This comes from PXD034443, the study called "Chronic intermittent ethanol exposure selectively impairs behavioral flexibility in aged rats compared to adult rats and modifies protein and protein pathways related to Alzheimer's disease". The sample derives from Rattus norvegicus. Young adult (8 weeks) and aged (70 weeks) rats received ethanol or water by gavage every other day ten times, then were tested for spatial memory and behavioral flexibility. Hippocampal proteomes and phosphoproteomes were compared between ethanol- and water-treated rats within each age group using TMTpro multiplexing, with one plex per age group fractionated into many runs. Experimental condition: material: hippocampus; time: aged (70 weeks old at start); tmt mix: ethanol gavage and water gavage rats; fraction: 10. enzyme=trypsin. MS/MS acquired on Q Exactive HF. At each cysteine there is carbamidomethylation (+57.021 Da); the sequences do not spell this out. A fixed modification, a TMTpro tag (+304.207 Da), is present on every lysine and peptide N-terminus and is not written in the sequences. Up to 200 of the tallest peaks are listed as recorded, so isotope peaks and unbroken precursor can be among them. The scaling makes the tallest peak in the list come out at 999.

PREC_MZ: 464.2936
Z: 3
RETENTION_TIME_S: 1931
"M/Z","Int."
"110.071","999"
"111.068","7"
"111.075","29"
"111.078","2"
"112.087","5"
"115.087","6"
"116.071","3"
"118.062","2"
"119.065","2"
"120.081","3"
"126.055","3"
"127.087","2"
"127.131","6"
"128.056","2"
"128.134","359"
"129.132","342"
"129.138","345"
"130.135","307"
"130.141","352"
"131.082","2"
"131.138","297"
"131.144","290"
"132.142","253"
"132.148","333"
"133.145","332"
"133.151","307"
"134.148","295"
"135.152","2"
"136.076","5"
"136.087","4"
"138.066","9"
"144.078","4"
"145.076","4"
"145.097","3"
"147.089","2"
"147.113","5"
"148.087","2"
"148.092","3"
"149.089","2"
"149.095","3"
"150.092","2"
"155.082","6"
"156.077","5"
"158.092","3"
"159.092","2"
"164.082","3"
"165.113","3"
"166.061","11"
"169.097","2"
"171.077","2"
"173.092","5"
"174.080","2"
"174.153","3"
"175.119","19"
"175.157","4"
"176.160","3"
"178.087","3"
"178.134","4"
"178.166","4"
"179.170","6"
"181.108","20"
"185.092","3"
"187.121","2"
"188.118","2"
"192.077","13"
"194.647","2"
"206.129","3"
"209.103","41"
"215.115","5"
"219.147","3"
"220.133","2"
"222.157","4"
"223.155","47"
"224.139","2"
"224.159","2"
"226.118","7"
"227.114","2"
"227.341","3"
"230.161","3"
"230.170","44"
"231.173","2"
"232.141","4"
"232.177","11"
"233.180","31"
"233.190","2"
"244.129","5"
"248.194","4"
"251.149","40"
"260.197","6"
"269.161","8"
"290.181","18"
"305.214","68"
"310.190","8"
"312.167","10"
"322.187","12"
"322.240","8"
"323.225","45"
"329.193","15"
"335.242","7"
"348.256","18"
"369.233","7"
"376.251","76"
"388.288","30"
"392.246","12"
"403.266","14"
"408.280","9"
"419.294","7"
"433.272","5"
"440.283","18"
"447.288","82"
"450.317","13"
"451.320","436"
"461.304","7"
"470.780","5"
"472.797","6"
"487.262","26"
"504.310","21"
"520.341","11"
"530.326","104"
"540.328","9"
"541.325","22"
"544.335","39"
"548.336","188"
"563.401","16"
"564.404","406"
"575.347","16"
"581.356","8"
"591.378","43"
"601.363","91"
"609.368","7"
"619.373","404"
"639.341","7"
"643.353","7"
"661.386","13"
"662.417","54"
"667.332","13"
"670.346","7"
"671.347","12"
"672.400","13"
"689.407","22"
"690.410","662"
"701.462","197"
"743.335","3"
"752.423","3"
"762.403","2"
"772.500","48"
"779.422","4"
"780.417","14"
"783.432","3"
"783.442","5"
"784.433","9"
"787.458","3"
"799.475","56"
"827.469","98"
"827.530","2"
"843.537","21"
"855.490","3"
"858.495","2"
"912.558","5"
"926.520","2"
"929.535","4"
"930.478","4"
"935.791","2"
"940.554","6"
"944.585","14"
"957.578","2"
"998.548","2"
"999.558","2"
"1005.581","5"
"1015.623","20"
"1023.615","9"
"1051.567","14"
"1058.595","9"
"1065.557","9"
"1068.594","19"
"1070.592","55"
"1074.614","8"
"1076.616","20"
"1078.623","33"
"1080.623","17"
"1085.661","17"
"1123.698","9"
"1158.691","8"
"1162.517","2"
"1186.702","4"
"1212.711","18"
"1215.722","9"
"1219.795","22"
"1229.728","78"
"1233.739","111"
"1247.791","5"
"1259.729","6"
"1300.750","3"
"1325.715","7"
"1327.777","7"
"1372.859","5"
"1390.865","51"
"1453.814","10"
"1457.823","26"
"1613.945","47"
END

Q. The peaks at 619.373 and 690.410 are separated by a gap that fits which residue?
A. It works out to 71.037, which fits alanine (A) (residue mass 71.037).

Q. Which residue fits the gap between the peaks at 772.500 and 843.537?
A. Peak-to-peak difference 71.037; matches alanine (A), residue mass 71.037.

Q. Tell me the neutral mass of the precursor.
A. 1389.859 Da; that is (m/z − 1.00728) times 3.

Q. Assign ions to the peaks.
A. 451.320 is y1+ | 564.404 is y2+ | 701.462 is y3+ | 772.500 is y4+ | 843.537 is y5+ | 944.585 is y6+ | 472.797 is y6++ | 1015.623 is y7+ | 376.251 is b1+ | 447.288 is b2+ | 548.336 is b3+ | 619.373 is b4+ | 690.410 is b5+ | 827.469 is b6+ | 940.554 is b7+ | 470.780 is b7++ | 530.326 is b3-H2O+ | 601.363 is b4-H2O+ | 672.400 is b5-H2O+ | 348.256 is a1+ | 419.294 is a2+ | 520.341 is a3+ | 591.378 is a4+ | 662.417 is a5+ | 799.475 is a6+ | 912.558 is a7+ | 1390.865 is precursor+ | 145.097 is internal AT-CO | 155.082 is internal AT-H2O | 173.092 is internal AT | 181.108 is internal AH-CO | 209.103 is internal AH | 223.155 is internal HL-CO | 226.118 is internal ATA-H2O | 244.129 is internal ATA | 251.149 is internal HL | 322.187 is internal AHL | 110.071 is Imm-H | 305.214 is tag ion | 127.131 is reporter | 128.134 is reporter | 129.132 is reporter | 129.138 is reporter | 130.135 is reporter | 130.141 is reporter | 131.138 is reporter | 131.144 is reporter | 132.142 is reporter | 132.148 is reporter | 133.145 is reporter | 133.151 is reporter | 134.148 is reporter | 135.152 is reporter | 111.075 is Imm-H isotope | 224.159 is internal HL-CO isotope

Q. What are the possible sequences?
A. AATAAHLK
Confidence in the match: 99%
Other candidates: nothing close

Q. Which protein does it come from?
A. E3 ubiquitin-protein ligase (Ubr3, D4A7F0), residues 29 to 36.

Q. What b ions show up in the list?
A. b1, b2, b3, b4, b5, b6 and b7.